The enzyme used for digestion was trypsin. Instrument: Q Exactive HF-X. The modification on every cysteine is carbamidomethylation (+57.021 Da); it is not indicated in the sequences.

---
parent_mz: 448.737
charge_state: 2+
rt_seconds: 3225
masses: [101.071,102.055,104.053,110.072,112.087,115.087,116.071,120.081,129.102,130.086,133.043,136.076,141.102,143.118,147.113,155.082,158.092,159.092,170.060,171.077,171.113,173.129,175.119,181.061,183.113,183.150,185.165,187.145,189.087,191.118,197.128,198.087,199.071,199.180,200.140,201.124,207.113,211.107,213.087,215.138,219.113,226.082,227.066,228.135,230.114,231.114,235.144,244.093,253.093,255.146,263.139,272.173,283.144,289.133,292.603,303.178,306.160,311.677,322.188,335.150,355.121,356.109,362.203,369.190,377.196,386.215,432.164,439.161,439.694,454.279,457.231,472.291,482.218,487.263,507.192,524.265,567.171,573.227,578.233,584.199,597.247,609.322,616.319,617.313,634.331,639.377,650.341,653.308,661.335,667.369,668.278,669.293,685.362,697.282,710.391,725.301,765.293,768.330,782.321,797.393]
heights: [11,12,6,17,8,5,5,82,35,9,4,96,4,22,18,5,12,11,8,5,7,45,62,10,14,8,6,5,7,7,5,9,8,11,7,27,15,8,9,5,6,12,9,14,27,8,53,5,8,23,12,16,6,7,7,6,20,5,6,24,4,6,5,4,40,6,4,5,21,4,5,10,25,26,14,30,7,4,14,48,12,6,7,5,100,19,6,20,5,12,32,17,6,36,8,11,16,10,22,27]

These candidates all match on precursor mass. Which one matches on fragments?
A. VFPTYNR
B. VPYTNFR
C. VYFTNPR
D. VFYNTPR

C; VYFTNPR. Match counts for b and y ions: 2 for A, 4 for B, 7 for C and 4 for D.

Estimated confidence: 90%
Peak labels: 175.12 (y_1), 272.17 (y_2), 386.22 (y_3), 487.26 (y_4), 634.33 (y_5), 797.39 (y_6), 263.14 (b_2), 158.09 (y_1-NH3), 255.15 (y_2-NH3), 369.19 (y_3-NH3), 616.32 (y_5-H2O), 235.14 (a_2), 112.09 (R-NH3 immonium), 120.08 (F immonium), 136.08 (Y immonium)